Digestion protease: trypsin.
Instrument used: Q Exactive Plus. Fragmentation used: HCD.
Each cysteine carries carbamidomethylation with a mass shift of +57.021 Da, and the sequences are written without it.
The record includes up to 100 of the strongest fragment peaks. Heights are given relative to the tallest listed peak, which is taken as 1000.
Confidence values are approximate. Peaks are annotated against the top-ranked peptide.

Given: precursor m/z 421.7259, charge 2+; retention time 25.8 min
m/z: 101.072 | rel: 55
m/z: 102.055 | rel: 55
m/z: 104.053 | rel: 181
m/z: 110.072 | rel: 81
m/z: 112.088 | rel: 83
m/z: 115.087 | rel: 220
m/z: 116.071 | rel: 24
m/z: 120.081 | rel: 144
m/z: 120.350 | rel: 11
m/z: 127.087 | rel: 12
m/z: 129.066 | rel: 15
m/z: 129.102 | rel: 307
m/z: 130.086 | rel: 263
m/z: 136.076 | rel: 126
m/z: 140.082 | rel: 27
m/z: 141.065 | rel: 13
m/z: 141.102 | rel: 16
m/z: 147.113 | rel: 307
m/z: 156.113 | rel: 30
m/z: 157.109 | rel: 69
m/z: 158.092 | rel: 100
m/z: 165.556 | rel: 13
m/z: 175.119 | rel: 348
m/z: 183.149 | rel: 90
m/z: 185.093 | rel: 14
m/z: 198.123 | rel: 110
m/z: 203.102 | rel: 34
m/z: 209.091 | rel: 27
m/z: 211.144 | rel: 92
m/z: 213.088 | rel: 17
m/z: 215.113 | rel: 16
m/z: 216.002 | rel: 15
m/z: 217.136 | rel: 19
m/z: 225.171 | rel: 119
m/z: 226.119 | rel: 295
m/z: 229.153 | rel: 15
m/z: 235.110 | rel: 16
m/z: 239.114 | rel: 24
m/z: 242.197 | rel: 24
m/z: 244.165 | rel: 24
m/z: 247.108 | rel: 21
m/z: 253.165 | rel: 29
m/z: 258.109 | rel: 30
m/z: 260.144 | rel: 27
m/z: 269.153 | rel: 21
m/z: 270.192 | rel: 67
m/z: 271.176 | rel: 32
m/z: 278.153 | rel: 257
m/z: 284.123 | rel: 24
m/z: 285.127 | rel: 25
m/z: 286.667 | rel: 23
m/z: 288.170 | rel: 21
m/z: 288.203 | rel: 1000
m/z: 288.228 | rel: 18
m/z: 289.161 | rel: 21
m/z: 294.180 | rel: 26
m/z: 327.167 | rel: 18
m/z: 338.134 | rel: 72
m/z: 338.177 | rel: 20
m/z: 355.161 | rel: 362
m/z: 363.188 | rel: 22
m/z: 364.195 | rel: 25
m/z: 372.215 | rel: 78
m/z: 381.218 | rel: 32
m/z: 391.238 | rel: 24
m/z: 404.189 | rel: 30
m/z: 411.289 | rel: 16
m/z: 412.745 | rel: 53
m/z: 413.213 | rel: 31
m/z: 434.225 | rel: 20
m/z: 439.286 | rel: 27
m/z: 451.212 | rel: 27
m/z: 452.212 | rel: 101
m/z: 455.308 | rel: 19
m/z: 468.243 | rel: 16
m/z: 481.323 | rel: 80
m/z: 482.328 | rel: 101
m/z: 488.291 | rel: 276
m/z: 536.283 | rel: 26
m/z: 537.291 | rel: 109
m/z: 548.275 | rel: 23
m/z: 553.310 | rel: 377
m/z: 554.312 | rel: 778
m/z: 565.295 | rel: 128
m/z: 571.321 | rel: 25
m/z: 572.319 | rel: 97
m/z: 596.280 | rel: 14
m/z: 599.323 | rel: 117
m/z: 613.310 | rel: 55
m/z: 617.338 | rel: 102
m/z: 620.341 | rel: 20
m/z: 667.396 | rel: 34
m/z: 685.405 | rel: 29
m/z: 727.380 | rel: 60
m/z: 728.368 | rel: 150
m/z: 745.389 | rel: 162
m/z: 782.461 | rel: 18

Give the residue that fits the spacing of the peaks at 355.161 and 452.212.
Observed difference: 97.051. Matching residue: proline (P). Residue mass: 97.053.

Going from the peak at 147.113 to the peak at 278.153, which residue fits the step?
The peaks are 131.040 apart, matching methionine (M) with residue mass 131.040.

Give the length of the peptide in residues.
A total of 7 residues.

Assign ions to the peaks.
[(147.113, "y1 +K"), (278.153, "y2 +M"), (391.238, "y3 +I"), (488.291, "y4 +P"), (617.338, "y5 +E"), (745.389, "y6 +Q"), (226.119, "b2 +PQ"), (355.161, "b3 +E"), (452.212, "b4 +P"), (565.295, "b5 +I"), (129.102, "y1-H2O"), (130.086, "y1-NH3"), (260.144, "y2-H2O"), (599.323, "y5-H2O"), (727.380, "y6-H2O"), (728.368, "y6-NH3"), (364.195, "y6-H2O++"), (209.091, "b2-NH3"), (338.134, "b3-NH3"), (548.275, "b5-NH3"), (198.123, "a2"), (327.167, "a3"), (413.213, "precursor-NH3++"), (468.243, "internal QEPI"), (101.072, "Imm-Q"), (102.055, "Imm-E"), (104.053, "Imm-M")]

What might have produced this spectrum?
PQEPIMK (0.99)

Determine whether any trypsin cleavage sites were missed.
No missed cleavages.